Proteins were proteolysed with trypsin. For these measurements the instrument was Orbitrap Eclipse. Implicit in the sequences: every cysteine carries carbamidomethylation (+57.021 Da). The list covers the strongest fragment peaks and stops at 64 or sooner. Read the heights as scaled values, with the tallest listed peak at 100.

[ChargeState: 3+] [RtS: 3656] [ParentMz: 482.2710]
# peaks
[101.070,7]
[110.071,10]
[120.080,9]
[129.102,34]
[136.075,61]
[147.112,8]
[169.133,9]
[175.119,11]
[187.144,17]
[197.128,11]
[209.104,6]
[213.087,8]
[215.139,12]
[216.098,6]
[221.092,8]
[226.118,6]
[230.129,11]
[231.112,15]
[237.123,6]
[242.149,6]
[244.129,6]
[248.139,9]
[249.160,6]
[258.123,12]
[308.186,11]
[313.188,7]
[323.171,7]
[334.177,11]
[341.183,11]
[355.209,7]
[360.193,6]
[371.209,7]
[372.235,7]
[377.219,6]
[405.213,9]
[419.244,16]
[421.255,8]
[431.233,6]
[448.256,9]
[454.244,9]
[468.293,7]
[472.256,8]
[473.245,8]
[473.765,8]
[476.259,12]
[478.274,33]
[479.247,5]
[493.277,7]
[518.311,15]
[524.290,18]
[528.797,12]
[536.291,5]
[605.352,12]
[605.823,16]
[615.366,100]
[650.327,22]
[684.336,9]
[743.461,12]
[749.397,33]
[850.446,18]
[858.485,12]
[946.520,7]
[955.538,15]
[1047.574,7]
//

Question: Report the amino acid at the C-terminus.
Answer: Arginine (R).

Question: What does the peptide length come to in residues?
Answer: Its length is 12 residues.

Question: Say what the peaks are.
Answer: y1 +R (175.119); y3 +ML (419.244); y4 +V (518.311); y5 +P (615.366); y5^2 (308.186); y6 +K (743.461); y6^2 (372.235); y7 +D (858.485); y8 +P (955.538); y8^2 (478.274); y9^2 +T (528.797); b2-18 (258.123); b3-18 (371.209); b4-18 (472.256); b4-17 (473.245); b6-18 (684.336); a1 (101.070); a2 (248.139); internal PDK (341.183); imm F (120.080)

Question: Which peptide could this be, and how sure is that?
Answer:
  QFLTPDKPVMLR (secure, 99%)

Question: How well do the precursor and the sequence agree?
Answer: Expected m/z 482.2709; deviation +0.3 ppm.

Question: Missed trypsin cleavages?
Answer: Missed sites: 0.